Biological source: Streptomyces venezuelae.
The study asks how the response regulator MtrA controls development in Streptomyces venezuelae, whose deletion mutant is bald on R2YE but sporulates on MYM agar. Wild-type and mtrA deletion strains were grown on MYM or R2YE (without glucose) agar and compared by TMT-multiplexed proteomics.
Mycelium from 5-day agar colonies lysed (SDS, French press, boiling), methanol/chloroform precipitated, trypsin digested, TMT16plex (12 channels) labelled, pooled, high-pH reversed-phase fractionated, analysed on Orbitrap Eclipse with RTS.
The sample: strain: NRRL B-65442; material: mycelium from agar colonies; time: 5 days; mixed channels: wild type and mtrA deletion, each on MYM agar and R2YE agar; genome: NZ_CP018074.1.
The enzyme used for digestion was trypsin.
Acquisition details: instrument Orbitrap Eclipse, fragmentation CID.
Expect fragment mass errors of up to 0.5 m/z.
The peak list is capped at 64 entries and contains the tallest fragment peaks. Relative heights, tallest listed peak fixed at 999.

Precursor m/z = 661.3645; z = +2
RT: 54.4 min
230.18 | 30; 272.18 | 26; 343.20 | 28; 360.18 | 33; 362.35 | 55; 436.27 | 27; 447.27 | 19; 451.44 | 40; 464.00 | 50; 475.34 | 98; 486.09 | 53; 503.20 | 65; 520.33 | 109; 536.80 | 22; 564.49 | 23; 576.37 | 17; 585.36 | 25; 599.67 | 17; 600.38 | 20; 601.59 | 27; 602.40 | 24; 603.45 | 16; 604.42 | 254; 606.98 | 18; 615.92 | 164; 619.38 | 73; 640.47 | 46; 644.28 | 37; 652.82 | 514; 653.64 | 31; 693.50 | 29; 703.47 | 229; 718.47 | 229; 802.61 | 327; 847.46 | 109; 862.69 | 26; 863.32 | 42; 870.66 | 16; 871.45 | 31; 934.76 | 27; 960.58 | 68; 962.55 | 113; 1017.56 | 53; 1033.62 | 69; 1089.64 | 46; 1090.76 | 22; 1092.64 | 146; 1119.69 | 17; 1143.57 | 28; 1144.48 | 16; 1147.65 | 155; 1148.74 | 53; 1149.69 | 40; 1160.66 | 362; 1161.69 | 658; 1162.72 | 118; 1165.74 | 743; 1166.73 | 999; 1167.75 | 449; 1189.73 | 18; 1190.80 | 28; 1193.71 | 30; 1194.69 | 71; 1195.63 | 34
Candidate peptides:
1) (+304.21)-GLEVVC(+57.02)ANR - very high
Modifications: a TMTpro tag on the N-terminus and carbamidomethylation on C6 | Molecular formula: C49[13C]7H97N15[15N]2O17S | Theoretical neutral mass: 1320.7145 Da | Bonds covered: 8 of 8 | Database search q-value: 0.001 | Order not fixed by the main ion series: none
Assigned peaks:
230.18 | 30 <?>; 272.18 | 26 <y2-NH3>; 343.20 | 28 <y3-NH3>; 360.18 | 33 <y3>; 362.35 | 55 <b1>; 436.27 | 27 <?>; 447.27 | 19 <?>; 451.44 | 40 <?>; 464.00 | 50 <?>; 475.34 | 98 <b2>; 486.09 | 53 <?>; 503.20 | 65 <y4-NH3>; 520.33 | 109 <y4>; 536.80 | 22 <?>; 564.49 | 23 <?>; 576.37 | 17 <?>; 585.36 | 25 <?>; 599.67 | 17 <?>; 600.38 | 20 <?>; 601.59 | 27 <?>; 602.40 | 24 <?>; 603.45 | 16 <?>; 604.42 | 254 <b3>; 606.98 | 18 <?>; 615.92 | 164 <?>; 619.38 | 73 <y5>; 640.47 | 46 <?>; 644.28 | 37 <?>; 652.82 | 514 <precursor-H2O 2+>; 653.64 | 31 <?>; 693.50 | 29 <?>; 703.47 | 229 <b4>; 718.47 | 229 <y6>; 802.61 | 327 <b5>; 847.46 | 109 <y7>; 862.69 | 26 <?>; 863.32 | 42 <?>; 870.66 | 16 <?>; 871.45 | 31 <?>; 934.76 | 27 <?>; 960.58 | 68 <y8>; 962.55 | 113 <b6>; 1017.56 | 53 <?>; 1033.62 | 69 <b7>; 1089.64 | 46 <?>; 1090.76 | 22 <?>; 1092.64 | 146 <?>; 1119.69 | 17 <?>; 1143.57 | 28 <?>; 1144.48 | 16 <?>; 1147.65 | 155 <b8>; 1148.74 | 53 <b8 isotope>; 1149.69 | 40 <?>; 1160.66 | 362 <?>; 1161.69 | 658 <?>; 1162.72 | 118 <?>; 1165.74 | 743 <?>; 1166.73 | 999 <?>; 1167.75 | 449 <?>; 1189.73 | 18 <?>; 1190.80 | 28 <?>; 1193.71 | 30 <?>; 1194.69 | 71 <?>; 1195.63 | 34 <?>